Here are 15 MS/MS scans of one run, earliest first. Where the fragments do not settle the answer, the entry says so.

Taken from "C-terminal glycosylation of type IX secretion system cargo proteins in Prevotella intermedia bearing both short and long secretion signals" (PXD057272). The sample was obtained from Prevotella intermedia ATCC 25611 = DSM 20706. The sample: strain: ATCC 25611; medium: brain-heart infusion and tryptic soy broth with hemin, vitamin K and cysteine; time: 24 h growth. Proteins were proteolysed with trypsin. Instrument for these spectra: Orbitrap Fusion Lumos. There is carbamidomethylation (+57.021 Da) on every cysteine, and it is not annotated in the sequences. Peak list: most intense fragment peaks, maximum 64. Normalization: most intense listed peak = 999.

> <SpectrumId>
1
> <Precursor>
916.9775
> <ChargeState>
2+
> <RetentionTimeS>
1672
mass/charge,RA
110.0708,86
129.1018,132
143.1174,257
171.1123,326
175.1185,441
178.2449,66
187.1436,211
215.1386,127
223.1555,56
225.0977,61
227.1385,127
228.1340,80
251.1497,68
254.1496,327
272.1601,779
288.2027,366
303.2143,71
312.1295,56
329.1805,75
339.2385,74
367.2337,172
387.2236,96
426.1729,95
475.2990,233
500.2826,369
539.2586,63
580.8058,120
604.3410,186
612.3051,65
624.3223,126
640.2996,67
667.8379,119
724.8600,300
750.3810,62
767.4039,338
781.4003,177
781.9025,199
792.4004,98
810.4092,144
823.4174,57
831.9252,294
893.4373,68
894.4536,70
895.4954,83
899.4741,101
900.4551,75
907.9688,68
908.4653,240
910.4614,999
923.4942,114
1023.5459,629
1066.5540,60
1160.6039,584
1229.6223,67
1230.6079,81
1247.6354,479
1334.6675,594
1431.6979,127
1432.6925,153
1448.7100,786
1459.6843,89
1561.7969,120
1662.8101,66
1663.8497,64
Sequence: GITINSSHIE[+14.0157]YETAKR, good, 90%
Bonds covered: 13 of 15 | Organism: Prevotella intermedia
Assigned peaks:
- y1 +R, 175.1185
- y2 +K, 303.2143
- y4 +TA, 475.2990
- y5 +E, 604.3410
- y6 +Y, 767.4039
- y7 +E[+14.0157], 910.4614
- y8 +I, 1023.5459
- y9 +H, 1160.6039
- y9^2, 580.8058
- y10 +S, 1247.6354
- y10^2, 624.3223
- y11 +S, 1334.6675
- y11^2, 667.8379
- y12 +N, 1448.7100
- y12^2, 724.8600
- y13 +I, 1561.7969
- y13^2, 781.4003
- y14^2 +T, 831.9252
- b2 +GI, 171.1123
- b3 +T, 272.1601
- b8, 810.4092
- b9 +I, 923.4942
- b10 +E[+14.0157], 1066.5540
- b11 +Y, 1229.6223
- y6-17, 750.3810
- y7-17, 893.4373
- y10-17, 1230.6079
- y14-17^2, 823.4174
- b3-18, 254.1496
- b4-18, 367.2337
- b8-18, 792.4004
- a2, 143.1174
- a9, 895.4954
- p-18^2, 907.9688
- p-17^2, 908.4653
- internal IT-28, 187.1436
- internal IT, 215.1386
- internal HI-28, 223.1555
- internal SH, 225.0977
- internal IN, 228.1340
- internal HI, 251.1497
- internal SSH, 312.1295
- internal TIN, 329.1805
- internal NSSH, 426.1729
- imm. H, 110.0708
- y13^2 iso1, 781.9025

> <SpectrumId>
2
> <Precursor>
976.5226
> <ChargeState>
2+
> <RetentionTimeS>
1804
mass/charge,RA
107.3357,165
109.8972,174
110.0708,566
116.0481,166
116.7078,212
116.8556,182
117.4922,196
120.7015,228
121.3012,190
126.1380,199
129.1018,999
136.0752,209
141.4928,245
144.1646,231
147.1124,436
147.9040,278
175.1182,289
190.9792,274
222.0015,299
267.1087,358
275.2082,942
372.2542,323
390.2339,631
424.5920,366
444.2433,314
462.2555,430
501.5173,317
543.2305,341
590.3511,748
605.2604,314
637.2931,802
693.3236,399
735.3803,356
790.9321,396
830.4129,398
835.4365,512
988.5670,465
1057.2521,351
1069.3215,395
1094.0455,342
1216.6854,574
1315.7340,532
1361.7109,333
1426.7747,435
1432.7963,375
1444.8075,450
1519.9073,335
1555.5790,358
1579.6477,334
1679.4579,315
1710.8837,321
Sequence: IQ[+0.9840]EHQVVEGEVISIDKK, fair, 70% / IQEHQ[+0.9840]VVEGEVISIDKK, speculative, 25%
Assigned peaks for the first candidate:
- y1 +K, 147.1124
- y2 +K, 275.2082
- y3 +D, 390.2339
- y5 +SI, 590.3511
- y9, 988.5670
- y11 +VE, 1216.6854
- y12 +V, 1315.7340
- y14^2 +HQ, 790.9321
- b5, 637.2931
- b7 +VV, 835.4365
- y1-18, 129.1018
- y13-17, 1426.7747
- b15-18^2, 830.4129
- internal SIDK, 444.2433
- imm. H, 110.0708

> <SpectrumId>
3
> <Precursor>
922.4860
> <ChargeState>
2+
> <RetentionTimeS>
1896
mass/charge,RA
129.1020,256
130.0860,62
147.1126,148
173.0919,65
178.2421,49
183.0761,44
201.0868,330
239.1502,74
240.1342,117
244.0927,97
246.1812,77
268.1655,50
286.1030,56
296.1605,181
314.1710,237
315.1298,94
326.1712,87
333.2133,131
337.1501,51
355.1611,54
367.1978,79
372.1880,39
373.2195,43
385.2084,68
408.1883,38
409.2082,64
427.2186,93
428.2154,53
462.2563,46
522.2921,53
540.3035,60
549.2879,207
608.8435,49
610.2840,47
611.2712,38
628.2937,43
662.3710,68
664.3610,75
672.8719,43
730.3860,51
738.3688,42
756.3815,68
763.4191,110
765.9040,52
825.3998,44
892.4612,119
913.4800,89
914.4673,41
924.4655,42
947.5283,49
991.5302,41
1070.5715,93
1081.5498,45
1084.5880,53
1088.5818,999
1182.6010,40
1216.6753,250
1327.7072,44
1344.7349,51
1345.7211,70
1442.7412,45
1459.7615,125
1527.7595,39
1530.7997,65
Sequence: EALAN[+0.9840]QKPVETISESVK, good, 85% / EALANQ[+0.9840]KPVETISESVK, speculative, 10%
Bonds covered: 15 of 16
Assigned peaks for the first candidate:
- y1 +K, 147.1126
- y2 +V, 246.1812
- y3 +S, 333.2133
- y4 +E, 462.2563
- y5 +S, 549.2879
- y6 +I, 662.3710
- y7 +T, 763.4191
- y8 +E, 892.4612
- y9 +V, 991.5302
- y10 +P, 1088.5818
- y11 +K, 1216.6753
- y11^2, 608.8435
- y12 +Q, 1344.7349
- y12^2, 672.8719
- y13 +N[+0.9840], 1459.7615
- y13^2, 730.3860
- y14 +A, 1530.7997
- y14^2, 765.9040
- b2 +EA, 201.0868
- b3 +L, 314.1710
- b4 +A, 385.2084
- b6 +N[+0.9840]Q, 628.2937
- b7 +K, 756.3815
- b10 +PVE, 1081.5498
- b11 +T, 1182.6010
- y1-18, 129.1020
- y1-17, 130.0860
- y10-18, 1070.5715
- y12-17, 1327.7072
- y12-17^2, 664.3610
- y13-17, 1442.7412
- b2-18, 183.0761
- b3-18, 296.1605
- b4-18, 367.1978
- b6-18, 610.2840
- b6-17, 611.2712
- a2, 173.0919
- p-18^2, 913.4800
- internal N[+0.9840]Q, 244.0927
- internal AN[+0.9840]Q, 315.1298
- internal PVE, 326.1712
- internal N[+0.9840]QK, 372.1880
- internal PVET, 427.2186
- internal LAN[+0.9840]Q, 428.2154
- internal PVETI, 540.3035

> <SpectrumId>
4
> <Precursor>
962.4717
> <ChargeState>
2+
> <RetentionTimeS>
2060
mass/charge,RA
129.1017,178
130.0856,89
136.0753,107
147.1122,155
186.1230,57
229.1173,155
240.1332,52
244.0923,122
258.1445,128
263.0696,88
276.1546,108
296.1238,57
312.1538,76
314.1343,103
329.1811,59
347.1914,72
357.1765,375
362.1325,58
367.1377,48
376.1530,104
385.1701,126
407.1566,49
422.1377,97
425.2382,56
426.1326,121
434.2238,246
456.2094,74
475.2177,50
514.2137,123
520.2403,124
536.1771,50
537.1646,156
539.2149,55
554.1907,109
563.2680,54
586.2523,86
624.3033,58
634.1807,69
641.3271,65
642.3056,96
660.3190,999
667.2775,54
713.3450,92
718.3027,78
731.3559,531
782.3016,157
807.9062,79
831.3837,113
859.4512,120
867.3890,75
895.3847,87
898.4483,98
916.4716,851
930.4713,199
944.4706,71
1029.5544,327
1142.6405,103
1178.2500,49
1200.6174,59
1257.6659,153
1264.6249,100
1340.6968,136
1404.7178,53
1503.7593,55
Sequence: LDQFM[+31.9898]DLIGKAPESAEK, good, 90%
Bonds covered: 14 of 16
Assigned peaks:
- y1 +K, 147.1122
- y2 +E, 276.1546
- y3 +A, 347.1914
- y4 +S, 434.2238
- y5 +E, 563.2680
- y6 +P, 660.3190
- y7 +A, 731.3559
- y8 +K, 859.4512
- y9 +G, 916.4716
- y10 +I, 1029.5544
- y11 +L, 1142.6405
- y12 +D, 1257.6659
- b2 +LD, 229.1173
- b3 +Q, 357.1765
- b5 +FM[+31.9898], 667.2775
- b6 +D, 782.3016
- b7 +L, 895.3847
- b11, 1264.6249
- y1-18, 129.1017
- y1-17, 130.0856
- y2-18, 258.1445
- y6-18, 642.3056
- y7-18, 713.3450
- b11-17^2, 624.3033
- a3, 329.1811
- a7, 867.3890
- internal GK, 186.1230
- internal DQ, 244.0923
- internal PES-18, 296.1238
- internal PES, 314.1343
- internal APES, 385.1701
- internal FM[+31.9898]D, 426.1326
- internal PESAE, 514.2137
- internal FM[+31.9898]DL, 539.2149
- internal DQFM[+31.9898], 554.1907

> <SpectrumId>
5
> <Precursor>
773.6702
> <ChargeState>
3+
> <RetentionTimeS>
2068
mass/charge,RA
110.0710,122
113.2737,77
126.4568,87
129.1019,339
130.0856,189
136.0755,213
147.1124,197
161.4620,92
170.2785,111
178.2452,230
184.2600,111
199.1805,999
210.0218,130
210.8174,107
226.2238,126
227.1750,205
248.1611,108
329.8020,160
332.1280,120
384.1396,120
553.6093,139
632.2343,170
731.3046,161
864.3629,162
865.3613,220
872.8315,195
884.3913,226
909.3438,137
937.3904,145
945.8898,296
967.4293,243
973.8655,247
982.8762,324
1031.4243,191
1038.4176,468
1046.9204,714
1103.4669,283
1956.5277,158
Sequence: LISDYHEVGGYGNAPFNNGEK with a calcium ion in place of two protons (+37.947 Da) (unlocalised), tentative, 40% / something else, tentative, 60%
Assigned peaks:
- y1 +K, 147.1124
- y14^2, 731.3046
- y16^2 +HE, 864.3629
- y17^2 +Y, 945.8898
- y19^2 +SD, 1046.9204
- y20^2 +I, 1103.4669
- b2 +LI, 227.1750
- y1-18, 129.1019
- y1-17, 130.0856
- y17-17^2, 937.3904
- y19-17^2, 1038.4176
- a2, 199.1805
- imm. H, 110.0710
- imm. Y, 136.0755

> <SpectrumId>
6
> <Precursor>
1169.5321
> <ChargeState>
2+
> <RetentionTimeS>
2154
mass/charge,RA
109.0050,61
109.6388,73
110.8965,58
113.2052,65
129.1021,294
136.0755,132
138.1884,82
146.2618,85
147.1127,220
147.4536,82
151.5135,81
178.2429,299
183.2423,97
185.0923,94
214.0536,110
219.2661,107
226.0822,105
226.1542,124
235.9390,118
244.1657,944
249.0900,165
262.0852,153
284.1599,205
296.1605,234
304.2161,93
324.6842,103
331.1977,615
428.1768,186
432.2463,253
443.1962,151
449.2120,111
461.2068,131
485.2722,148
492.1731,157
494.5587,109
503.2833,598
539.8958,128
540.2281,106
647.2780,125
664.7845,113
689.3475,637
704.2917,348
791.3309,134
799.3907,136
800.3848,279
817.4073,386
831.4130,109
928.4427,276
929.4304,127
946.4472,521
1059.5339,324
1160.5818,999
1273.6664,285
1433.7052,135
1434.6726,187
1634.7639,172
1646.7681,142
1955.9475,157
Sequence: [+27.9949]-LSTMNESNCITLEQGEATSPK, tentative, 55% / LS[+27.9949]TMNESNCITLEQGEATSPK, speculative, 5% / LST[+27.9949]MNESNCITLEQGEATSPK, speculative, 5% / something else, speculative, 35%
Assigned peaks for the first candidate:
- y1 +K, 147.1127
- y2 +P, 244.1657
- y3 +S, 331.1977
- y4 +T, 432.2463
- y5 +A, 503.2833
- y7 +GE, 689.3475
- y8 +Q, 817.4073
- y9 +E, 946.4472
- y10 +L, 1059.5339
- y11 +T, 1160.5818
- y12 +I, 1273.6664
- y13 +C, 1433.7052
- y15 +SN, 1634.7639
- b4, 461.2068
- b6 +NE, 704.2917
- b7 +S, 791.3309
- y1-18, 129.1021
- y2-18, 226.1542
- y5-18, 485.2722
- y8-18, 799.3907
- y8-17, 800.3848
- y9-18, 928.4427
- y9-17, 929.4304
- b4-18, 443.1962
- internal SP, 185.0923

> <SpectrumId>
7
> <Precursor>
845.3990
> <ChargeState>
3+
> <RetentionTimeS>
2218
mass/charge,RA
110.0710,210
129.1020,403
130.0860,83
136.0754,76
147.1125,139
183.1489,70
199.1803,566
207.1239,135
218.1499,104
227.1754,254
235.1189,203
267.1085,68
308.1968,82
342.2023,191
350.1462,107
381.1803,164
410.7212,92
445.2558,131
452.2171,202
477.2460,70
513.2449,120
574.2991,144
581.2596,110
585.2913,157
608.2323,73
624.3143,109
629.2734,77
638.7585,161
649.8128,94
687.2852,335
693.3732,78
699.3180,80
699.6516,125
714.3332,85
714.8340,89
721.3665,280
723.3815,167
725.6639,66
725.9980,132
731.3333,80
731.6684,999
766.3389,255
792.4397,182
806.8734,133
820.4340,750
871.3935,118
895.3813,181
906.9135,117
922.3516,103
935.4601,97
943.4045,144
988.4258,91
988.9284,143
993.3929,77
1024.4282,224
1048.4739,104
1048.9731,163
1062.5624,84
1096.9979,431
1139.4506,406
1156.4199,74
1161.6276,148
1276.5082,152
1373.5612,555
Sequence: LLDPPLHEFVPHDEEGQEAM[+31.9898]AK, good, 90%
Bonds covered: 16 of 21
Assigned peaks:
- y1 +K, 147.1125
- y2 +A, 218.1499
- y3 +M[+31.9898], 381.1803
- y4 +A, 452.2171
- y5 +E, 581.2596
- y7 +GQ, 766.3389
- y8 +E, 895.3813
- y9 +E, 1024.4282
- y10 +D, 1139.4506
- y11 +H, 1276.5082
- y11^2, 638.7585
- y12 +P, 1373.5612
- y12^2, 687.2852
- y16^2, 943.4045
- y18^2 +PL, 1048.4739
- y19^2 +P, 1096.9979
- y19^3, 731.6684
- b2 +LL, 227.1754
- b3 +D, 342.2023
- b9, 1062.5624
- b10 +V, 1161.6276
- y1-18, 129.1020
- y1-17, 130.0860
- a2, 199.1803
- internal PH-28, 207.1239
- internal PH, 235.1189
- internal HE, 267.1085
- internal PPL, 308.1968
- internal PHD, 350.1462
- internal PPLH, 445.2558
- internal PLHE, 477.2460
- internal HEFV, 513.2449
- internal PPLHE, 574.2991
- internal PHDEE, 608.2323
- internal PLHEF, 624.3143
- internal PPLHEF, 721.3665
- internal PLHEFV, 723.3815
- imm. H, 110.0710
- y18^2 iso1, 1048.9731

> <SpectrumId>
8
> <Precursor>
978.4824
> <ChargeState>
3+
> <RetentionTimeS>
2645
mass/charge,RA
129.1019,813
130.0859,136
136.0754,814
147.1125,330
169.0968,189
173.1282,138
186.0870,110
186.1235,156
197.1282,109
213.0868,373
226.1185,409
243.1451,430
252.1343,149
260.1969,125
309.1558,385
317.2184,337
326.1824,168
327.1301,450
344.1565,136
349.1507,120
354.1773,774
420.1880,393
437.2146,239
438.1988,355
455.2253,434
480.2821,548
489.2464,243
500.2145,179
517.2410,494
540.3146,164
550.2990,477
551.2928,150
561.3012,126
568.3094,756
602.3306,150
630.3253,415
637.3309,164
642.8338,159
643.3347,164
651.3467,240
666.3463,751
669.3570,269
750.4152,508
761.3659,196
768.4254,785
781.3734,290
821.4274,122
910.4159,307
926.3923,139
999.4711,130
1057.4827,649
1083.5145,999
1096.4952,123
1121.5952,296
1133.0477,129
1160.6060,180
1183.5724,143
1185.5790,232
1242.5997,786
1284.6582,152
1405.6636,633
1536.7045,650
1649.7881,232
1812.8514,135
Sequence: [+26.0157]-EGNKITVPAGQYIMYGKFEDGEYGIK, good, 90%
Bonds covered: 21 of 25
Assigned peaks:
- y1 +K, 147.1125
- y2 +I, 260.1969
- y3 +G, 317.2184
- y4 +Y, 480.2821
- y6 +GE, 666.3463
- y7 +D, 781.3734
- y8 +E, 910.4159
- y9 +F, 1057.4827
- y10 +K, 1185.5790
- y11 +G, 1242.5997
- y12 +Y, 1405.6636
- y13 +M, 1536.7045
- y14 +I, 1649.7881
- y15 +Y, 1812.8514
- y17^2 +GQ, 999.4711
- y19^2 +PA, 1083.5145
- y20^2 +V, 1133.0477
- y21^2 +T, 1183.5724
- b2 +[+26.0157]-EG, 213.0868
- b3 +N, 327.1301
- b4 +K, 455.2253
- b5 +I, 568.3094
- b6 +T, 669.3570
- b7 +V, 768.4254
- b11, 1121.5952
- b11^2, 561.3012
- b12 +Y, 1284.6582
- b12^2, 642.8338
- y1-18, 129.1019
- y1-17, 130.0859
- b4-18, 437.2146
- b4-17, 438.1988
- b5-18, 550.2990
- b6-18, 651.3467
- b7-18, 750.4152
- a5, 540.3146
- internal PA, 169.0968
- internal GQ, 186.0870
- internal GK, 186.1235
- internal VP, 197.1282
- internal PAG, 226.1185
- internal NK, 243.1451
- internal GQY, 349.1507
- internal PAGQ, 354.1773
- internal AGQY, 420.1880
- internal PAGQY, 517.2410
- internal PAGQYI, 630.3253
- imm. Y, 136.0754
- b12^2 iso1, 643.3347

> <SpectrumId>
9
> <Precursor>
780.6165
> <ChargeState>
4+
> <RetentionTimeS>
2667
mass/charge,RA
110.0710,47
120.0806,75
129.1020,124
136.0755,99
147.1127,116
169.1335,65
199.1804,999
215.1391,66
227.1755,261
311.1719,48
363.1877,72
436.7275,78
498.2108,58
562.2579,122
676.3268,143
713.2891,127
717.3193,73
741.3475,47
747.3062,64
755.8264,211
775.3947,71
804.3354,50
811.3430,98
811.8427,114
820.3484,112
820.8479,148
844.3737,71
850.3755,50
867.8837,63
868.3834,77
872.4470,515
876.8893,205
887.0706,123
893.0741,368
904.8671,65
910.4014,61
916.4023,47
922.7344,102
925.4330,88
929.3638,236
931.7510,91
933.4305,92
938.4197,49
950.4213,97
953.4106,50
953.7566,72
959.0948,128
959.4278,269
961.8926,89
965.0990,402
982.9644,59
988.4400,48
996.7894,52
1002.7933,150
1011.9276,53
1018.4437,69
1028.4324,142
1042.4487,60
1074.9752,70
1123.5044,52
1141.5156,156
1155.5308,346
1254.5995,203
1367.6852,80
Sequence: unidentified

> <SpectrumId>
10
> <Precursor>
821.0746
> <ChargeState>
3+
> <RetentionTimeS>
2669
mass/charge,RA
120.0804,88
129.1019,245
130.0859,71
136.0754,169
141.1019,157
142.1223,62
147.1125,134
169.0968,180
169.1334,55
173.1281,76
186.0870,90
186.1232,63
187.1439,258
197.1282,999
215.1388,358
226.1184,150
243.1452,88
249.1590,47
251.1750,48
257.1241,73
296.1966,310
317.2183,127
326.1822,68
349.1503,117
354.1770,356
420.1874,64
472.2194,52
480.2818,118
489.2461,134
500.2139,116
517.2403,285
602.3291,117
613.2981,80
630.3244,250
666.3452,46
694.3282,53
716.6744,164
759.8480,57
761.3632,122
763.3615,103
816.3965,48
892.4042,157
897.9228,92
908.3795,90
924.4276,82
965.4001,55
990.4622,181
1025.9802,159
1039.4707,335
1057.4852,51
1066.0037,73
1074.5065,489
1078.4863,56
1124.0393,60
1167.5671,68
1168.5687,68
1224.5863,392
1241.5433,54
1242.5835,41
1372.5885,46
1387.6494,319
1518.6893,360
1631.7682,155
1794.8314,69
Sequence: not identified

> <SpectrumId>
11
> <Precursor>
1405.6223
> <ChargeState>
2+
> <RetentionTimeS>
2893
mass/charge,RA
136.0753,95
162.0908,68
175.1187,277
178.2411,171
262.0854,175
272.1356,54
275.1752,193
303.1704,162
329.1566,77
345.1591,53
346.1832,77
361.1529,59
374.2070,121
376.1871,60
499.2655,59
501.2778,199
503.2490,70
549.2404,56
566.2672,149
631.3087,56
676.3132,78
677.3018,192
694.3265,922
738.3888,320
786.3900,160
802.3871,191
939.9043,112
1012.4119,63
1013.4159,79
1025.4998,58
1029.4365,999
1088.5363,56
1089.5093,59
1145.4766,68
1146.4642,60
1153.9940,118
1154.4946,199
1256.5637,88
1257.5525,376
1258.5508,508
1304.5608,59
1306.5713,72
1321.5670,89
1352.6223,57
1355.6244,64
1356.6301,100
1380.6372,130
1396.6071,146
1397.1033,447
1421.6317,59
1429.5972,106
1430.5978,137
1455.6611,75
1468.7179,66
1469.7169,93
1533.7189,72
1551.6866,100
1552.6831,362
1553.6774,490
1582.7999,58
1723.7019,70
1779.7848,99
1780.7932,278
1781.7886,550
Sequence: IYAE[+14.0157]AGWNRYE[+14.0157]GDLDGYDQGYGNR, speculative, 35% / something else, fair, 65%
Assigned peaks:
- y1 +R, 175.1187
- y3 +GN, 346.1832
- y5 +GY, 566.2672
- y6 +Q, 694.3265
- y9 +GYD, 1029.4365
- y11 +LD, 1257.5525
- y13 +GD, 1429.5972
- y2-17, 272.1356
- y3-17, 329.1566
- y5-17, 549.2404
- y6-17, 677.3018
- y9-17, 1012.4119
- y22-18^2, 1258.5508
- p-18^2, 1396.6071
- p-17^2, 1397.1033
- imm. Y, 136.0753
- y9-17 iso1, 1013.4159
- y13 iso1, 1430.5978

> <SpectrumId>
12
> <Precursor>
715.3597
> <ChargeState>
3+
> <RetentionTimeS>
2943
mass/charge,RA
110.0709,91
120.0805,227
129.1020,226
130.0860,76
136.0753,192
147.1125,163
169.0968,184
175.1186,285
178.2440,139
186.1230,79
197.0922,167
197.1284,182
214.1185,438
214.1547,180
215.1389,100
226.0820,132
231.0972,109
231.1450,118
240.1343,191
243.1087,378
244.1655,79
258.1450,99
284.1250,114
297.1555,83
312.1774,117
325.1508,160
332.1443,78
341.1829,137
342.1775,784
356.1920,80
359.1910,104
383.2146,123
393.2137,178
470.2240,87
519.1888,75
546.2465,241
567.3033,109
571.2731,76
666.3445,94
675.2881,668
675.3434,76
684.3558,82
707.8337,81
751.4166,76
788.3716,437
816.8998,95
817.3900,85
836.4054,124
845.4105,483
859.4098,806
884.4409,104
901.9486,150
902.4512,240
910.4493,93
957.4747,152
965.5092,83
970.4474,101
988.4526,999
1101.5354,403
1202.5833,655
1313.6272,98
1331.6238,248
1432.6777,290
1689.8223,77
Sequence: VNQIGSLTETLEAIEM[+31.9898]AHR, good, 90%
Bonds covered: 16 of 18 | Organism: Prevotella intermedia
Assigned peaks:
- y1 +R, 175.1186
- y2 +H, 312.1774
- y3 +A, 383.2146
- y4 +M[+31.9898], 546.2465
- y5 +E, 675.2881
- y6 +I, 788.3716
- y7 +A, 859.4098
- y8 +E, 988.4526
- y9 +L, 1101.5354
- y10 +T, 1202.5833
- y11 +E, 1331.6238
- y12 +T, 1432.6777
- y14^2 +SL, 816.8998
- y15 +G, 1689.8223
- y15^2, 845.4105
- y16^2 +I, 901.9486
- b2 +VN, 214.1185
- b3 +Q, 342.1775
- y8-18, 970.4474
- y11-18, 1313.6272
- y12-18^2, 707.8337
- y15-18^2, 836.4054
- y17-17^2, 957.4747
- b2-17, 197.0922
- b3-17, 325.1508
- a2, 186.1230
- internal LT-18, 197.1284
- internal LT, 215.1389
- internal TE, 231.0972
- internal IGS-18, 240.1343
- internal NQ, 243.1087
- internal IGS, 258.1450
- internal TET, 332.1443
- internal NQI, 356.1920
- internal GSLT, 359.1910
- imm. H, 110.0709
- y16^2 iso1, 902.4512

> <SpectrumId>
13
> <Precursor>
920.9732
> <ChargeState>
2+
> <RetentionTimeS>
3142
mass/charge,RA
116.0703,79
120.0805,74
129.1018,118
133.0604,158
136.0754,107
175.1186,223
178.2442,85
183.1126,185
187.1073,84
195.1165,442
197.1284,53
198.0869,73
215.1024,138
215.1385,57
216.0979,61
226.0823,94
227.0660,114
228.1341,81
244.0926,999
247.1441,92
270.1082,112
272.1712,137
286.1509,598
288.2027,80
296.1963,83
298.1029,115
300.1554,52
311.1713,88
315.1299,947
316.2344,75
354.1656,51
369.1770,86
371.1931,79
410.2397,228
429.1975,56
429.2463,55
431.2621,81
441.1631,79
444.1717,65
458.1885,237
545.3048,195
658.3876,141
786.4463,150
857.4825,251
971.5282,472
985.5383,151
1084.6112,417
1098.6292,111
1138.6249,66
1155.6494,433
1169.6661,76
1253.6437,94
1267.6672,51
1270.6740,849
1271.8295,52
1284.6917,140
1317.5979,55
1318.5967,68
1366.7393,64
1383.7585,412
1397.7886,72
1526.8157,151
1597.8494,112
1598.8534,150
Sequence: DQAE[+14.0157]IDALNAQINE[+14.0157]LR, good, 90%
Bonds covered: 14 of 15
Assigned peaks:
- y1 +R, 175.1186
- y2 +L, 288.2027
- y3 +E[+14.0157], 431.2621
- y4 +N, 545.3048
- y5 +I, 658.3876
- y6 +Q, 786.4463
- y7 +A, 857.4825
- y8 +N, 971.5282
- y9 +L, 1084.6112
- y10 +A, 1155.6494
- y11 +D, 1270.6740
- y12 +I, 1383.7585
- y13 +E[+14.0157], 1526.8157
- y14 +A, 1597.8494
- b2 +DQ, 244.0926
- b3 +A, 315.1299
- b4 +E[+14.0157], 458.1885
- y10-17, 1138.6249
- y11-17, 1253.6437
- y12-17, 1366.7393
- b2-18, 226.0823
- b2-17, 227.0660
- b3-17, 298.1029
- b4-17, 441.1631
- a2, 216.0979
- internal AE[+14.0157]-28, 187.1073
- internal AE[+14.0157], 215.1024
- internal LN, 228.1341
- internal IDA, 300.1554
- internal INE[+14.0157], 371.1931
- y14 iso1, 1598.8534

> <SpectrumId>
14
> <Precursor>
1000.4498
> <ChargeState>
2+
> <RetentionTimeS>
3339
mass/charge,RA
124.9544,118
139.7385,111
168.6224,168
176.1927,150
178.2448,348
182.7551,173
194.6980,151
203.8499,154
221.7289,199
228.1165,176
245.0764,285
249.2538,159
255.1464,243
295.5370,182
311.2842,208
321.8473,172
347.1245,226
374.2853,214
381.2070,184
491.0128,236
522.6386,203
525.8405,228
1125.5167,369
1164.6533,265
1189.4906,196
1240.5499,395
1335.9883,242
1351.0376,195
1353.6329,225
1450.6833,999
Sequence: DETGFPLDFE[+14.0157]TEGEFPR, speculative, 15% / DETGFPLDFETE[+14.0157]GEFPR, speculative, 15% / DETGFPLDFETEGE[+14.0157]FPR, speculative, 10% / something else, tentative, 60%
Assigned peaks for the first candidate:
- y9, 1125.5167
- y10 +D, 1240.5499
- y11 +L, 1353.6329
- y12 +P, 1450.6833
- b2 +DE, 245.0764
- y2-17, 255.1464

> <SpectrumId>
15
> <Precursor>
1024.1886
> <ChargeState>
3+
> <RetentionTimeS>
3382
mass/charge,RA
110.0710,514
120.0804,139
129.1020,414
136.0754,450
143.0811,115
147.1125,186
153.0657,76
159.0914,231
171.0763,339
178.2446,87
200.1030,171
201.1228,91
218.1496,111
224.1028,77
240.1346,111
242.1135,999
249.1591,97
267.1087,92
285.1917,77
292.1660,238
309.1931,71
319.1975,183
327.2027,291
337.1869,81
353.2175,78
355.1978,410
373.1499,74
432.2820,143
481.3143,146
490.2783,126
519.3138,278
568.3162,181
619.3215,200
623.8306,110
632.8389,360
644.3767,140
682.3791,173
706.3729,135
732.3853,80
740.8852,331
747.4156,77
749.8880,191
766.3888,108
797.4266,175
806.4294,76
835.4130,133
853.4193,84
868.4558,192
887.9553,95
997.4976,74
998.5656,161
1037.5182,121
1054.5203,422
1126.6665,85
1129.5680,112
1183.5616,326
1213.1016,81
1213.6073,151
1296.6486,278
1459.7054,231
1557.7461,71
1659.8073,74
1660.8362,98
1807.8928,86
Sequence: [+42.0106]-GAAIYKPAALHEFSLYLEGEWYSLTAK, good, 85% / something else, speculative, 15%
Bonds covered: 21 of 26
Assigned peaks:
- y1 +K, 147.1125
- y2 +A, 218.1496
- y3 +T, 319.1975
- y4 +L, 432.2820
- y5 +S, 519.3138
- y6 +Y, 682.3791
- y7 +W, 868.4558
- y8 +E, 997.4976
- y9 +G, 1054.5203
- y10 +E, 1183.5616
- y11 +L, 1296.6486
- y12 +Y, 1459.7054
- y21^2, 1213.1016
- b2 +[+42.0106]-GA, 171.0763
- b3 +A, 242.1135
- b4 +I, 355.1978
- b10, 998.5656
- b11^2 +H, 568.3162
- b12^2 +E, 632.8389
- b13^2 +F, 706.3729
- b14^2 +S, 749.8880
- b15^2 +L, 806.4294
- b16^2 +Y, 887.9553
- y1-18, 129.1020
- y2-17, 201.1228
- b2-18, 153.0657
- b3-18, 224.1028
- b4-18, 337.1869
- b8-17, 797.4266
- b12-18^2, 623.8306
- b14-18^2, 740.8852
- a2, 143.0811
- a4, 327.2027
- internal PAA, 240.1346
- internal HE, 267.1087
- internal YK, 292.1660
- internal PAAL, 353.2175
- internal GEW, 373.1499
- internal PAALH, 490.2783
- internal PAALHE, 619.3215
- imm. H, 110.0710
- imm. F, 120.0804
- imm. Y, 136.0754
- imm. W, 159.0914
- y21^2 iso1, 1213.6073